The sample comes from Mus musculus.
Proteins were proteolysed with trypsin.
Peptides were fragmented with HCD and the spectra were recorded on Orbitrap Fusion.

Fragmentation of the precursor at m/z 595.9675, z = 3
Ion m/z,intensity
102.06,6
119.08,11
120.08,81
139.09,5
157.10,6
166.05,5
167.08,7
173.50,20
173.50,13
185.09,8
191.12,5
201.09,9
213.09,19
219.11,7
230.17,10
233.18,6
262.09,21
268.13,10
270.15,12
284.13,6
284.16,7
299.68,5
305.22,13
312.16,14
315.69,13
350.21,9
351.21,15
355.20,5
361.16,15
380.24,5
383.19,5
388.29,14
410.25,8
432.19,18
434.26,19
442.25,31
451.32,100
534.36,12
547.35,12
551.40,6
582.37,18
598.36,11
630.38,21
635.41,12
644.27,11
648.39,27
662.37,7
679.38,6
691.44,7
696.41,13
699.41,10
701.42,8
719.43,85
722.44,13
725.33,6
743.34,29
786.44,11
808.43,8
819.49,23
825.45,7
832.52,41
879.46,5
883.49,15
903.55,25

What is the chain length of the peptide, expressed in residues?
A total of 13 residues.

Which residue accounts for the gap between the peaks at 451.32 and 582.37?
Delta = 131.05; match: methionine (M) (residue mass 131.04).

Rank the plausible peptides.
{"TC(+57.02)VAPDVFAENMK(+304.21)": "99%"}

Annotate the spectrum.
102.06 -> imm. E, 120.08 -> imm. F, 262.09 -> b(2), 284.13 -> internal-APD, 305.22 -> whole tag, 312.16 -> internal-PDV, 361.16 -> b(3), 383.19 -> internal-VAPD, 432.19 -> b(4), 451.32 -> y(1), 582.37 -> y(2), 644.27 -> b(6), 679.38 -> y(3)-NH3, 696.41 -> y(3), 725.33 -> b(7)-H2O, 743.34 -> b(7), 808.43 -> y(4)-NH3, 825.45 -> y(4), 879.46 -> y(5)-NH3

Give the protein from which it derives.
Hydroxymethylglutaryl-CoA synthase, cytoplasmic (Hmgcs1, Q8JZK9), residues 416 to 428.

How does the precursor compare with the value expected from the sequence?
Theoretical m/z 595.9660; mass error +2.5 ppm.

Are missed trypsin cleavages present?
No missed cleavages.

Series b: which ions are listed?
b2, b3, b4, b6 and b7.